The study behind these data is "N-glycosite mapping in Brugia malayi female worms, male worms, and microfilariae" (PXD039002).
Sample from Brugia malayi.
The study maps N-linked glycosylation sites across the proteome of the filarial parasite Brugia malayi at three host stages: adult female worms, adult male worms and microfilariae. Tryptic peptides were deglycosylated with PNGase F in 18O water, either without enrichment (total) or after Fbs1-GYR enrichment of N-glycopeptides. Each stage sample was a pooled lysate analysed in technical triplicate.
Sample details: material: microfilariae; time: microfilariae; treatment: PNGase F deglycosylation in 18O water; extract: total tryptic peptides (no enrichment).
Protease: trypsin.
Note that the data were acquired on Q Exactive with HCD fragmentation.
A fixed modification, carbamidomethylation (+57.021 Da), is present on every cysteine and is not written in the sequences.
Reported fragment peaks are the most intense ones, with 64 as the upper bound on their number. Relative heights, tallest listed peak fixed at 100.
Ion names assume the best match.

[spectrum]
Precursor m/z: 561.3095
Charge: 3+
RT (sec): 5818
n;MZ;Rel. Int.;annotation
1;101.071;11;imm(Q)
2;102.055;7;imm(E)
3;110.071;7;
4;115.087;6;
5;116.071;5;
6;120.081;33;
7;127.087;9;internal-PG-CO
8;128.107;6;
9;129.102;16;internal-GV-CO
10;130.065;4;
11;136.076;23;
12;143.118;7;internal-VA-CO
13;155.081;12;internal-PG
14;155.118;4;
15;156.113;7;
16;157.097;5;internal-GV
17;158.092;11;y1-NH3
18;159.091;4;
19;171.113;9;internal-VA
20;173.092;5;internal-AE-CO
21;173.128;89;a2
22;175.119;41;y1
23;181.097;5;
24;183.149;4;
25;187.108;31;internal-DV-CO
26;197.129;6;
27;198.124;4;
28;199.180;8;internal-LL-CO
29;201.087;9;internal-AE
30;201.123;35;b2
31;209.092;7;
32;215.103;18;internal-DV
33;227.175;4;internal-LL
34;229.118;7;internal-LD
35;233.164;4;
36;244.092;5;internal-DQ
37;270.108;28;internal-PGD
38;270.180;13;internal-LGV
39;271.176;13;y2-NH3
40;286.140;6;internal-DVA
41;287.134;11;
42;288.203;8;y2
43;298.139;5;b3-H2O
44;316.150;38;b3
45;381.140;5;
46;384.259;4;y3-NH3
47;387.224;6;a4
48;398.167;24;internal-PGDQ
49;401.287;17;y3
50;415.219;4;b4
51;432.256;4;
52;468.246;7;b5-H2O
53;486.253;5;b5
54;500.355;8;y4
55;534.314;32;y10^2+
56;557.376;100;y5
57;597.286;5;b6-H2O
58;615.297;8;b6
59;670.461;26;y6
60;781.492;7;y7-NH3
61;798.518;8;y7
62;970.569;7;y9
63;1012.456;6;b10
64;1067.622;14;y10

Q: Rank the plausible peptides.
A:
1. SLDVAEPGDQLGVLLR, probability 99%